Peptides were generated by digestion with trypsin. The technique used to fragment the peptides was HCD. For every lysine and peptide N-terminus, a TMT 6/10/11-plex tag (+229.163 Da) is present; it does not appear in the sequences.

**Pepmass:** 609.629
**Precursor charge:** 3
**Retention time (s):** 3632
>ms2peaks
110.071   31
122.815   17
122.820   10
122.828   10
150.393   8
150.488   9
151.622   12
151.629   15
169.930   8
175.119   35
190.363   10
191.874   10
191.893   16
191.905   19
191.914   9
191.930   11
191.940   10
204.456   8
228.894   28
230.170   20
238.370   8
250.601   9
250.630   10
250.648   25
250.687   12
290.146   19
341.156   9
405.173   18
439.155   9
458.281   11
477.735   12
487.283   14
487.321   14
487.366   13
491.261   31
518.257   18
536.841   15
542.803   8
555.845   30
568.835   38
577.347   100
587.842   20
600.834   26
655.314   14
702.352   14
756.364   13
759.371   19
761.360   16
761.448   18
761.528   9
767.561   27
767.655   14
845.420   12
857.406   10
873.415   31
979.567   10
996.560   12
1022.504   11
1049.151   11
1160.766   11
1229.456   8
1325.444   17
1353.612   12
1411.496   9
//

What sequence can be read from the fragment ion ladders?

Precursor: m/z 609.629; charge: 3+; neutral mass: 1825.865 Da.

Series: y; read from: C-terminus; start: water plus a proton (19.018):
y1 175.119: +156.101 = R
y2 290.146: +115.027 = D
y3 405.173: +115.027 = a mass that would fit D
y4 518.257: +113.084 = L/I
y5 655.314: +137.057 = H
y6 756.364: +101.050 = T
y7 857.406: +101.042 = T
Between the last y ion and the whole peptide (MH+): 969.47 = unidentified residues

We read the b series from the N-terminus, starting from a proton (1.007):
b2 458.281: +457.274 = perhaps D + L/I, or E + V, or M + P, after taking off the terminal +229.16 (order unknown)
b4 702.352: +244.071 = perhaps D + E, or M(+15.99) + P (order unknown)
b5 759.371: +57.019 = G
b6 873.415: +114.044 = N

The complement of y 857.406 lies 97.06 from b 873.415: P

What the steps support is [457.274][244.071]GNPTTHL[115.027]DR; they leave the rest open. L is written for L/I.

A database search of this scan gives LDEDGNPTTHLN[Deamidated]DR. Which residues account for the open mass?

- [TMT6plex]-LD: calculated 457.274, observed 457.274
- ED: calculated 244.070, observed 244.071
- N[Deamidated]: calculated 115.027, observed 115.027
The whole peptide comes to 1825.865 Da, against 1825.865 measured.

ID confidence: 0.99
Labelled peaks:
m/z 110.07: immonium H
m/z 175.12: y1
m/z 230.17: intact tag
m/z 250.63: y4-18^2+
m/z 290.15: y2
m/z 405.17: y3
m/z 458.28: b2
m/z 477.74: y8^2+
m/z 518.26: y4
m/z 655.31: y5
m/z 702.35: b4
m/z 756.36: y6
m/z 759.37: b5
m/z 845.42: a6
m/z 857.41: y7
m/z 873.42: b6